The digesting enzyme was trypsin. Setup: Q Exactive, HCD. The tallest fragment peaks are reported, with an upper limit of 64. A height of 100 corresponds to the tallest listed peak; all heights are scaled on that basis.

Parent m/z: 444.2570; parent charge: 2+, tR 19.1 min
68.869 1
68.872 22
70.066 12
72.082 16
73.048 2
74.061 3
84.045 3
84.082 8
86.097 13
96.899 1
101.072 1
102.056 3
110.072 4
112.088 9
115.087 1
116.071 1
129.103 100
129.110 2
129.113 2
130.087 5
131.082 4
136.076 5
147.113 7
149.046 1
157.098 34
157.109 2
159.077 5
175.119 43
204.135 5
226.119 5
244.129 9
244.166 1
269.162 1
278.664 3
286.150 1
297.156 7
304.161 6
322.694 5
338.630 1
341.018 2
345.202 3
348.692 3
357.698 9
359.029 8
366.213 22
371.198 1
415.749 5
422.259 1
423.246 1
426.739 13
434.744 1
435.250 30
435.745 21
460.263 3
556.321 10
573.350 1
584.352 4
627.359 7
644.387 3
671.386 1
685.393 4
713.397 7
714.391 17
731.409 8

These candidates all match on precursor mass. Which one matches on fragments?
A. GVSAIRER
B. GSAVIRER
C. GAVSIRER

Answer A: GVSAIRER. Matched fragment ions of the b and y series: 13 for A, 7 for B and 7 for C.

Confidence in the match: very high
Peak identities:
72.082  immonium V
84.045  immonium E-H2O
86.097  immonium L/I
102.056  immonium E
112.088  immonium R-NH3
129.103  a2
129.113  immonium R
131.082  int(SA-CO)
157.098  b2
157.109  y1-H2O
159.077  int(SA)
175.119  y1
226.119  b3-H2O
244.129  b3
278.664  y4-NH3²⁺
286.150  y2-H2O
297.156  b4-H2O
304.161  y2
322.694  y5²⁺
348.692  b7-NH3²⁺
357.698  y6-NH3²⁺
366.213  y6²⁺
415.749  y7²⁺
435.250  parent-H2O²⁺
435.745  parent-NH3²⁺
460.263  y3
556.321  y4-NH3
573.350  y4
584.352  b6
627.359  y5-NH3
644.387  y5
713.397  b7
714.391  y6-NH3
731.409  y6